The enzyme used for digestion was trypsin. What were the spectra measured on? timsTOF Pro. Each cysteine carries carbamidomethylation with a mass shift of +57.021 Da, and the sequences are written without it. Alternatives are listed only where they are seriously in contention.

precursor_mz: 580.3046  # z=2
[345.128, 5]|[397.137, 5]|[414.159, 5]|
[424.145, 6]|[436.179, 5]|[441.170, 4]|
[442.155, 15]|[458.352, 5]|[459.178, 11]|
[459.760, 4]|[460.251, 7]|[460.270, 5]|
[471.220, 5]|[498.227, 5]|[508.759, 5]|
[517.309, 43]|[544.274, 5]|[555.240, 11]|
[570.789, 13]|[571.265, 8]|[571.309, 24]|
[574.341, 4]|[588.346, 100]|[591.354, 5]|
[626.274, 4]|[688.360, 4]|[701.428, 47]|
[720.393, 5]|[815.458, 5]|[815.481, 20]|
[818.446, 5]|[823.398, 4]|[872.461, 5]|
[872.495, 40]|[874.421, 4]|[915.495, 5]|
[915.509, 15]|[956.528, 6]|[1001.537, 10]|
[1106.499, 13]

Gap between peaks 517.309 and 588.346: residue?
Gap of 71.037 observed, consistent with residue mass 71.037 for alanine (A).

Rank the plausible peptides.
1. TGEGNIAGALTR, 99%

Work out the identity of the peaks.
b(5)-H2O 441.170, b(5)-NH3 442.155, b(5) 459.178, y(5) 517.309, b(6)-NH3 555.240, y(6) 588.346, b(7)-NH3 626.274, y(7) 701.428, y(9) 872.495, y(10) 1001.537